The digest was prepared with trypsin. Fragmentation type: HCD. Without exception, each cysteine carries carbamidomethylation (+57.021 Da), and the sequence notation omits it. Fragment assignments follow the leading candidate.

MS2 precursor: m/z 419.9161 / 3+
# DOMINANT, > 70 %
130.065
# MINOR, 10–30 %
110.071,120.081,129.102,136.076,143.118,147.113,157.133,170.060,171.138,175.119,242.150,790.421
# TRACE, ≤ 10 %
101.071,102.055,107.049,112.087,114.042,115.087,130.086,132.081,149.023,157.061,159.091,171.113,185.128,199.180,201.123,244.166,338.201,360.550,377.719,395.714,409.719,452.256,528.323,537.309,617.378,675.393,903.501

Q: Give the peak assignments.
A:
* 147.11 = y1 +K
* 244.17 = y2 +P
* 528.32 = y4 +QR
* 675.39 = y5 +F
* 338.20 = y5++
* 790.42 = y6 +N(+0.98)
* 395.71 = y6++
* 903.50 = y7 +I
* 452.26 = y7++
* 537.31 = y9++ +GI
* 185.13 = b2 +LA
* 242.15 = b3 +G
* 129.10 = y1-H2O
* 130.09 = y1-NH3
* 157.13 = a2
* 101.07 = immonium Q
* 112.09 = immonium R-NH3
* 120.08 = immonium F

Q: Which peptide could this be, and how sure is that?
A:
  LAGIIN(+0.98)FQRPK - 99%

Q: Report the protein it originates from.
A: 26S proteasome non-ATPase regulatory subunit 12 (PSMD12, O00232), residues 409 to 419.

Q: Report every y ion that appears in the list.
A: y1, y2, y4, y5, y6, y7 and y9.